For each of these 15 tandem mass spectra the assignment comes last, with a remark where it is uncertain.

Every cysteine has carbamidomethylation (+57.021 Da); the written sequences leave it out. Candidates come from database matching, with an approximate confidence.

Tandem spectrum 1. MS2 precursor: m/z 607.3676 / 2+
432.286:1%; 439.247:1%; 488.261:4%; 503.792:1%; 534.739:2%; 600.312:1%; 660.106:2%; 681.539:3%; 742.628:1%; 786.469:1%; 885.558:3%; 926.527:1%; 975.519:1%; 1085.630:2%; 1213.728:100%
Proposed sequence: KAEQK(+86.04)IAAIR
Reliability: 35%
Also possible: another sequence or form - 65%
Fragment matches: y7 (885.56); y9 (1085.63); b8 (926.53); p (1213.73)

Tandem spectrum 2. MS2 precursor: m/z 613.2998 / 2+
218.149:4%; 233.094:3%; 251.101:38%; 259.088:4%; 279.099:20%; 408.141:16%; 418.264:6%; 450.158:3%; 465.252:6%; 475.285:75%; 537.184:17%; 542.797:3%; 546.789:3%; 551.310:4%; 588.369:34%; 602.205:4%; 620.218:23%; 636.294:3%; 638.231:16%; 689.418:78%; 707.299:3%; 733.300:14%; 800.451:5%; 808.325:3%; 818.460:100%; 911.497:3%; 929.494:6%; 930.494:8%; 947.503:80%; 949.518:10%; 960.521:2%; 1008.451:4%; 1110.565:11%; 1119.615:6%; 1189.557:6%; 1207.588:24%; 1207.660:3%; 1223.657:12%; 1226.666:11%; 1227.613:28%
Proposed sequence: DYEETIGK(+72.02)AK
Reliability: 90%
Modified residues: lactylation on K8; Precursor mass error: -1.9 ppm; Matched intensity: 80%; Backbone bonds with an ion: 8 of 9; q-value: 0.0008
Fragment matches: y2 (218.15); y3 (418.26); y4 (475.29); y5 (588.37); y6 (689.42); y7 (818.46); y8 (947.50); y9 (1110.57); b2 (279.10); b3 (408.14); b4 (537.18); b5 (638.23); b7 (808.33); b8 (1008.45); y7-18 (800.45); y8-18 (929.49); y8-18^2 (465.25); y9-18^2 (546.79); b5-18 (620.22); b6-18 (733.30); a2 (251.10)

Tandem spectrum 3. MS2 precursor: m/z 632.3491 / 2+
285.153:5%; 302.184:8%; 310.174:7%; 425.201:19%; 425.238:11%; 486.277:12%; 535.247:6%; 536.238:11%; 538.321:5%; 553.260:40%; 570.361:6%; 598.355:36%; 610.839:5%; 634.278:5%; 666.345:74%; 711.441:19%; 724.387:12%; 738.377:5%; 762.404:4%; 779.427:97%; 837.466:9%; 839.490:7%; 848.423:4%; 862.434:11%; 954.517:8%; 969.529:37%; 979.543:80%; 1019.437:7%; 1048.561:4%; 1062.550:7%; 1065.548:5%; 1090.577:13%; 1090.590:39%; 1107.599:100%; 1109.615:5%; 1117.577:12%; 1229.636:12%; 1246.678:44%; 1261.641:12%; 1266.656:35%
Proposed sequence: GVQK(+72.02)ILQDYK
Reliability: 90%
Modified residues: lactylation on K4; Precursor mass error: -2.7 ppm; Matched intensity: 65%; Backbone bonds with an ion: 8 of 9; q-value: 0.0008
Fragment matches: y2 (310.17); y3 (425.20); y4 (553.26); y5 (666.35); y6 (779.43); y7 (979.54); y8 (1107.60); b3 (285.15); b5 (598.36); b6 (711.44); b7 (839.49); b8 (954.52); b9 (1117.58); y4-18 (535.25); y4-17 (536.24); y6-17 (762.40); y8-17 (1090.58); a5 (570.36)

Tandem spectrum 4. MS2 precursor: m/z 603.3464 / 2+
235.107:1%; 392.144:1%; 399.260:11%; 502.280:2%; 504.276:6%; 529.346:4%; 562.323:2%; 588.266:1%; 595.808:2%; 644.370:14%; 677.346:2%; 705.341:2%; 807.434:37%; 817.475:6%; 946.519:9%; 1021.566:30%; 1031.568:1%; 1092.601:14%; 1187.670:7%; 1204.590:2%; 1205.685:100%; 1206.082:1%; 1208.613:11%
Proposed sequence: FSK(+86.04)ILENLR
Reliability: 35%
Also possible: another sequence or form - 65%
Fragment matches: y5 (644.37); b2 (235.11); b4 (562.32); b8 (1031.57); p (1205.69)

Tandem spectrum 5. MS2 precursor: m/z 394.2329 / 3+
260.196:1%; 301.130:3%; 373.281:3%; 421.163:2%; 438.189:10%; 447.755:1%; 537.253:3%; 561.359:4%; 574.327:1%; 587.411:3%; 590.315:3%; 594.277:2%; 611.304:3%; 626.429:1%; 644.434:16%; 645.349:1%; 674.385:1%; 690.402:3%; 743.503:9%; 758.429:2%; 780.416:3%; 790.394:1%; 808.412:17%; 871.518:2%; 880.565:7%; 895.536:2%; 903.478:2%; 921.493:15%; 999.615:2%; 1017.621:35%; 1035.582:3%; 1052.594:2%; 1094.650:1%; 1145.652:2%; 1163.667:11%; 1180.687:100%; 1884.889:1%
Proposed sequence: YHHVGK(+86.04)LLK
Reliability: 90%
Modified residues: hydroxyisobutyrylation on K6; Precursor mass error: +0.4 ppm; Matched intensity: 82%; Backbone bonds with an ion: 7 of 8; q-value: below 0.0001
Fragment matches: y2 (260.20); y3 (373.28); y4 (587.41); y5 (644.43); y6 (743.50); y7 (880.57); y8 (1017.62); b2 (301.13); b3 (438.19); b4 (537.25); b5 (594.28); b6 (808.41); b7 (921.49); b6-18 (790.39); b7-18 (903.48); a6 (780.42); p (1180.69)

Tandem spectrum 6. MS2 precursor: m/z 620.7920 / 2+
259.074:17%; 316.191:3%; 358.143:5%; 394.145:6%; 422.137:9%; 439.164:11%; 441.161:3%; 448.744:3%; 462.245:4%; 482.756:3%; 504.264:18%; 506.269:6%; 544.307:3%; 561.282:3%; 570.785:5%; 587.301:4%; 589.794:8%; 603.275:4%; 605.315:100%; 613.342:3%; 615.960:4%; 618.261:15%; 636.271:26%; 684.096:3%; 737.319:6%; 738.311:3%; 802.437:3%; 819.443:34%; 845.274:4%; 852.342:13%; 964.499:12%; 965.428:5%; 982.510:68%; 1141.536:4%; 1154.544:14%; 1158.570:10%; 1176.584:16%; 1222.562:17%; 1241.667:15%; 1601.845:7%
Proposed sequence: no confident match

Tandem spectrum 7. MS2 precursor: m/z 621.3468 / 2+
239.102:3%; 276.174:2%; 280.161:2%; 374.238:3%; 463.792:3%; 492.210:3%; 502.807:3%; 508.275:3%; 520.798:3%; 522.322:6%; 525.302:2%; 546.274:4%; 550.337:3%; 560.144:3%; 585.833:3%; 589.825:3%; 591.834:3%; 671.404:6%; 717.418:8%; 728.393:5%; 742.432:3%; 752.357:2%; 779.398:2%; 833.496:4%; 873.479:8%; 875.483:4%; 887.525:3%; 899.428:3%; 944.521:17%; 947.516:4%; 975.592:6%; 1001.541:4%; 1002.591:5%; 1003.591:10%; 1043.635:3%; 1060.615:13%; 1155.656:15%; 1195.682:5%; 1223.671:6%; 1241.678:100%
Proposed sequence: SPLALK(+86.04)HGLGY
Reliability: 90%
Modified residues: hydroxyisobutyrylation on K6; Precursor mass error: -2.0 ppm; Matched intensity: 24%; Backbone bonds with an ion: 6 of 10; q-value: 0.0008; Cleavage: one end was not made by the enzyme
Fragment matches: y2 (239.10); y5 (546.27); y7 (873.48); y8 (944.52); b7 (833.50); b9 (1003.59); b10 (1060.62); y9-17^2 (520.80); b3-18 (280.16); a9 (975.59)

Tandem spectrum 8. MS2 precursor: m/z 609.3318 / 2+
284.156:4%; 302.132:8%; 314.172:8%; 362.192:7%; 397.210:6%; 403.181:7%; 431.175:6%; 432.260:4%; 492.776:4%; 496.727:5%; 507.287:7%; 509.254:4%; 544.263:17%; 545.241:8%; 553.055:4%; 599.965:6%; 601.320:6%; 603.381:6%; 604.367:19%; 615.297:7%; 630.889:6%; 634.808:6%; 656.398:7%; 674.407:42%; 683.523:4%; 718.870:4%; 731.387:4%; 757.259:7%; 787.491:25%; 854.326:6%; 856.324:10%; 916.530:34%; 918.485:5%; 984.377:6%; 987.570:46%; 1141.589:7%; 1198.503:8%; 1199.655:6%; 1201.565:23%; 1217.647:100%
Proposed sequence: TEAEIALKEK(+86.04)
Reliability: 45%
Also possible: TEAEIALK(+86.04)EK - 40%; another sequence or form - 15%
Fragment matches (top candidate): y2 (362.19); y5 (674.41); y6 (787.49); y7 (916.53); y8 (987.57); b3 (302.13); b4 (431.18); b5 (544.26); b6 (615.30); y5-18 (656.40); a4 (403.18); internal-AEI (314.17)

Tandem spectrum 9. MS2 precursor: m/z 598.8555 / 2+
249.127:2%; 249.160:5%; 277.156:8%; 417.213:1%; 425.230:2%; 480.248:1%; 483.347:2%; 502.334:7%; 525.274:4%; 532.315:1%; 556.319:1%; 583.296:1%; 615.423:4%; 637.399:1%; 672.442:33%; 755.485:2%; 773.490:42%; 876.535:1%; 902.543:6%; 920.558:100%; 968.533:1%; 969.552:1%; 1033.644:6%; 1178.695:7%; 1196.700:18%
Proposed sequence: YLFTGLK(+86.04)LR
Reliability: 90%
Modified residues: hydroxyisobutyrylation on K7; Precursor mass error: -0.0 ppm; Matched intensity: 91%; Backbone bonds with an ion: 6 of 8; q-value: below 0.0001
Fragment matches: y3 (502.33); y4 (615.42); y5 (672.44); y6 (773.49); y7 (920.56); y8 (1033.64); b2 (277.16); b4 (525.27); y6-18 (755.49); y7-18 (902.54); a2 (249.16); p (1196.70)

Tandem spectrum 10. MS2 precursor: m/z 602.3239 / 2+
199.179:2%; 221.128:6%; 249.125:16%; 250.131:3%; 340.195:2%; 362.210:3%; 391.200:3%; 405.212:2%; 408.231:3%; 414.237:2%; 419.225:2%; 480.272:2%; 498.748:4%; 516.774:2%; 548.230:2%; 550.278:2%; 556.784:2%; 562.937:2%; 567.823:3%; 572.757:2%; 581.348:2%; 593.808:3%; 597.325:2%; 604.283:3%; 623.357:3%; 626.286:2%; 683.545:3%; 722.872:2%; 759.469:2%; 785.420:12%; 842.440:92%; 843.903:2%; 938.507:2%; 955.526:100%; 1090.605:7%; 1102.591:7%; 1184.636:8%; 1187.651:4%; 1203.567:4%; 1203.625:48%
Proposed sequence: TFIGYK(+86.04)NFK
Reliability: 90%
Modified residues: hydroxyisobutyrylation on K6; Precursor mass error: -0.3 ppm; Matched intensity: 67%; Backbone bonds with an ion: 5 of 8; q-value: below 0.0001
Fragment matches: y3 (408.23); y5 (785.42); y6 (842.44); y7 (955.53); y8 (1102.59); b2 (249.13); b3 (362.21); b4 (419.23); y3-17 (391.20); y7-17 (938.51); a2 (221.13); p-17^2 (593.81)

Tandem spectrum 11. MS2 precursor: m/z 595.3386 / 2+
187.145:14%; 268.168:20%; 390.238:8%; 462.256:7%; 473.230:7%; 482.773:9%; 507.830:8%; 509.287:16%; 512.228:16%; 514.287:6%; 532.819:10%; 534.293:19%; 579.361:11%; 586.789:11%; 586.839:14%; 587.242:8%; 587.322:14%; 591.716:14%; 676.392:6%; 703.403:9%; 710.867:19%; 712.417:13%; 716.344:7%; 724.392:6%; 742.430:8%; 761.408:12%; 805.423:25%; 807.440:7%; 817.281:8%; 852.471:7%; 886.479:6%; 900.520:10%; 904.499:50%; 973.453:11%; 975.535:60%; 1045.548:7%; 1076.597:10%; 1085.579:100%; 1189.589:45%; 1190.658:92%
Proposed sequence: LTAVESDLK(+86.04)K
Reliability: 80%
Also possible: LTAVESDLKK(+86.04) - 10%
Fragment matches (top candidate): y5 (676.39); y6 (805.42); y7 (904.50); y8 (975.54); y9 (1076.60); b5 (514.29); b7 (716.34); y7-18 (886.48); b3-18 (268.17); a2 (187.15)

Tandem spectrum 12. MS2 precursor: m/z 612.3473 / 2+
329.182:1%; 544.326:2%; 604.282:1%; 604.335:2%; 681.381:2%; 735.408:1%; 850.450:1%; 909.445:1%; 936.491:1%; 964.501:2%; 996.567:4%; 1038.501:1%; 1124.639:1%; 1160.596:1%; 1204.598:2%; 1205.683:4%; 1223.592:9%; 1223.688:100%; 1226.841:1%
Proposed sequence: VQTK(+86.04)HFHIK
Reliability: 40%
Also possible: another sequence or form - 60%
Fragment matches: y4 (544.33); y5 (681.38); y7 (996.57); b3 (329.18); b7 (964.50); p (1223.69)

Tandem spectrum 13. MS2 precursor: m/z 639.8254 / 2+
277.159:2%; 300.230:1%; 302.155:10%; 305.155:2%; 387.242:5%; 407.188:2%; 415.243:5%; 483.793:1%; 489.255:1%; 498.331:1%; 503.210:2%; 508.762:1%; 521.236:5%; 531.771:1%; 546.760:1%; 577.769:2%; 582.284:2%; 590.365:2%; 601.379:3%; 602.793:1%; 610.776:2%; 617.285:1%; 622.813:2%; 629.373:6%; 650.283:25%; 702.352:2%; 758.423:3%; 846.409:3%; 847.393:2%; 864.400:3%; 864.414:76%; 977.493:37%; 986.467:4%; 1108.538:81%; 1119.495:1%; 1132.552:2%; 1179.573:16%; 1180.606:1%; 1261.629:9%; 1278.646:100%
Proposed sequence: VAMIK(+86.04)ENMEK
Reliability: 90%
Modified residues: hydroxyisobutyrylation on K5; Precursor mass error: +0.2 ppm; Matched intensity: 90%; Backbone bonds with an ion: 7 of 9; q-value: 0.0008; Cleavage: one end was not made by the enzyme
Fragment matches: y4 (521.24); y5 (650.28); y6 (864.41); y7 (977.49); y7^2 (489.26); y8 (1108.54); y9 (1179.57); b3 (302.16); b4 (415.24); b5 (629.37); b6 (758.42); b9 (1132.55); y6-18 (846.41); y6-17 (847.39); b8-17 (986.47); a4 (387.24); a5 (601.38); p (1278.65)

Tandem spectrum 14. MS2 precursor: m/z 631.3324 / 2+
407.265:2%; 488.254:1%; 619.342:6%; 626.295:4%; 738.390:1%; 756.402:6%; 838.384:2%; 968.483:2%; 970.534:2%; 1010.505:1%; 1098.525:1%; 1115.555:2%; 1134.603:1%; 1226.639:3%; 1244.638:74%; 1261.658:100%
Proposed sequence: QYK(+86.04)HPDIFK
Reliability: 40%
Also possible: another sequence or form - 60%
Fragment matches: y3 (407.27); y5 (619.34); y6 (756.40); y7 (970.53); b7 (968.48); b8 (1115.56); y6-18 (738.39); b3-18 (488.25); b4-17 (626.30); b8-17 (1098.53); p (1261.66)

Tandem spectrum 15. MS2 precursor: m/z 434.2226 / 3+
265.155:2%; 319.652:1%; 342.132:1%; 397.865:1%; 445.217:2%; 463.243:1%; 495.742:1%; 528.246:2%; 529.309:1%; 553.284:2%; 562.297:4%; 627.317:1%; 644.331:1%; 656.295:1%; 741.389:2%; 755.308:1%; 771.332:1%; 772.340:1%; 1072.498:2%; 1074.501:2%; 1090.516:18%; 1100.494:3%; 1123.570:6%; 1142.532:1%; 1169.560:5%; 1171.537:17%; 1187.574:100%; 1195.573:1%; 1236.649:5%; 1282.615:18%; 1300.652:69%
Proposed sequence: LPTTM(+15.99)K(+86.04)NHEK
Reliability: 35%
Also possible: another sequence or form - 65%
Fragment matches: y5 (741.39); y8 (1090.52); y9 (1187.57); y8-18 (1072.50); y9-64 (1123.57); y9-18 (1169.56); p (1300.65)

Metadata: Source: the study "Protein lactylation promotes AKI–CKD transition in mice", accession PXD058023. Taxon: Mus musculus. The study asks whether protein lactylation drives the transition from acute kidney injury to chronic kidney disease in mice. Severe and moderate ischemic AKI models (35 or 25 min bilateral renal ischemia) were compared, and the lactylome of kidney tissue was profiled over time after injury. Enzyme used for proteolysis: trypsin. Measurements were performed with timsTOF Pro as the instrument. The software merged each recognised isotope cluster into one peak at charge 1.